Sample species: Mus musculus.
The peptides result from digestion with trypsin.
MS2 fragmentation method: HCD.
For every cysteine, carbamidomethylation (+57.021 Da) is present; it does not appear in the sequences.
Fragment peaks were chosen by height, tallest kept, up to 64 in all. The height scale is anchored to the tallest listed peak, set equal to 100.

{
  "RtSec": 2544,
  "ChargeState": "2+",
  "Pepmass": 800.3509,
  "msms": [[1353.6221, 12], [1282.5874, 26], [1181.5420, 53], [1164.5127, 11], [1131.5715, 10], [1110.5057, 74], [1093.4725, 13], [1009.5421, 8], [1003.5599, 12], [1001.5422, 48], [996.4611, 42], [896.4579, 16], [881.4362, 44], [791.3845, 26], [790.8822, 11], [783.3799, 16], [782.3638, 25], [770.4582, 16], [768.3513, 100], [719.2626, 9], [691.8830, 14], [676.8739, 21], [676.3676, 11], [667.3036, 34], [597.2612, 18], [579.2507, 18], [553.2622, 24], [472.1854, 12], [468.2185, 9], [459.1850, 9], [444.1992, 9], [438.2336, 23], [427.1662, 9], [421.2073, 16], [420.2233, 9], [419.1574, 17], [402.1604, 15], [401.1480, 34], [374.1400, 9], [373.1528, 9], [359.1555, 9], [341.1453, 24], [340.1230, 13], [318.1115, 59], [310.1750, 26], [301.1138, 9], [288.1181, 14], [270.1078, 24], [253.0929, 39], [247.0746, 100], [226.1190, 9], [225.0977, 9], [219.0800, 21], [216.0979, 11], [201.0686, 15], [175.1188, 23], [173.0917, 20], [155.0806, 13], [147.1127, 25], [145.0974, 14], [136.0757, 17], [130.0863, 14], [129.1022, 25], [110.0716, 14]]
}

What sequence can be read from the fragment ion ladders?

Precursor m/z 800.3509 at 2+ works out to 1598.687 Da neutral mass.

y fragments, read from the C-terminus, starting with one water and one proton (19.018):
y1 147.1127: +128.0949 = K
y2 310.1750: +163.0623 = Y
y3 438.2336: +128.0586 = Q
y4 553.2622: +115.0286 = D
y5 667.3036: +114.0414 = N
y6 768.3513: +101.0477 = T
y7 881.4362: +113.0849 = L/I
y8 996.4611: +115.0249 = D
y9 1110.5057: +114.0446 = N
y10 1181.5420: +71.0363 = A
y11 1282.5874: +101.0454 = T
y12 1353.6221: +71.0347 = A
What remains between the final y ion and the whole peptide (MH+)? 246.07 = a gap that fits D + M (order open)

b ladder (N-terminus first), start = proton (1.007):
b2 247.0746: +246.0673 = a gap that fits D + M (order open)
b3 318.1115: +71.0369 = A
b4 419.1574: +101.0459 = T
b ion 719.2626: +300.1052 = a gap that fits H + Y, or N + W (order open)

Reading, N- to C-terminus: (246.0673 Da)ATANDLTNDQYK (unresolved stretches are given as masses). Read L as L or I.

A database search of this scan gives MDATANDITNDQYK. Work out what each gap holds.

- MD: calculated 246.067, observed 246.0673
Calculated mass 1598.688 Da; observed 1598.687 Da.

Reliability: 0.99
Peak labels:
129.1022  y1-H2O
130.0863  y1-NH3
136.0757  Imm-Y
145.0974  internal-AT-CO
147.1127  y1
155.0806  internal-AT-H2O
173.0917  internal-AT
216.0979  internal-TN
219.0800  a2
247.0746  b2
270.1078  internal-DAT-H2O
288.1181  internal-DAT
301.1138  internal-AND
310.1750  y2
318.1115  b3
359.1555  internal-DATA
401.1480  b4-H2O
402.1604  internal-TAND
419.1574  b4
420.2233  y3-H2O
421.2073  y3-NH3
438.2336  y3
459.1850  internal-TNDQ
472.1854  b5-H2O
553.2622  y4
667.3036  y5
719.2626  b7
768.3513  y6
881.4362  y7
996.4611  y8
1093.4725  y9-NH3
1110.5057  y9
1164.5127  y10-NH3
1181.5420  y10
1282.5874  y11
1353.6221  y12